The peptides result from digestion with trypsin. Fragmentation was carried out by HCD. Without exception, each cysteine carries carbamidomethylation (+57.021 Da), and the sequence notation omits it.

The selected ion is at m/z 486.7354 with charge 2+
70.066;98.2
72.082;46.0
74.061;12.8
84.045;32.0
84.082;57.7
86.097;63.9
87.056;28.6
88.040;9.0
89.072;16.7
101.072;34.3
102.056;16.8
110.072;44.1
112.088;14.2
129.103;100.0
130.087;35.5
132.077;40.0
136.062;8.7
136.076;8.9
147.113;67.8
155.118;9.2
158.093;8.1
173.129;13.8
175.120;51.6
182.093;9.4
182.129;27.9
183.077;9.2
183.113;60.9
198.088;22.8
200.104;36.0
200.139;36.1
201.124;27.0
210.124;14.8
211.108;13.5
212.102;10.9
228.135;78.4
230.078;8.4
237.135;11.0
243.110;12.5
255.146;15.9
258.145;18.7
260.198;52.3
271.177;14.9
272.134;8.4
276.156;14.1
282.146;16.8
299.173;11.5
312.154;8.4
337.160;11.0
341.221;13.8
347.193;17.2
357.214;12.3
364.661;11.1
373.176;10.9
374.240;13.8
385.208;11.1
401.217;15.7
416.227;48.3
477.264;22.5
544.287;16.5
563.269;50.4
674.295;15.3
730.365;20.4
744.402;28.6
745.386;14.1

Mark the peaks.
y1 +K (147.11) | y2 +E (276.16) | y3 +A (347.19) | y5 +SE (563.27) | b2 +[Gln->pyro-Glu]-QV (211.11) | b3 +A (282.15) | y1-H2O (129.10) | y1-NH3 (130.09) | y2-H2O (258.15) | y6-NH3 (674.30) | y6-H2O 2+ (337.16) | y7-NH3 2+ (373.18) | a1 (84.05) | a2 (183.11) | VAQ internal (299.17) | Imm-V (72.08) | Imm-K-NH3 (84.08) | Imm-Q (101.07) | Imm-E (102.06)

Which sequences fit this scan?
[Gln->pyro-Glu]-QVAQSEAEK
Estimated probability: 99%

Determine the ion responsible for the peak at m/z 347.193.
You are looking at y3 at m/z 347.193, which corresponds to the last 3 residues (AEK), charge 1+.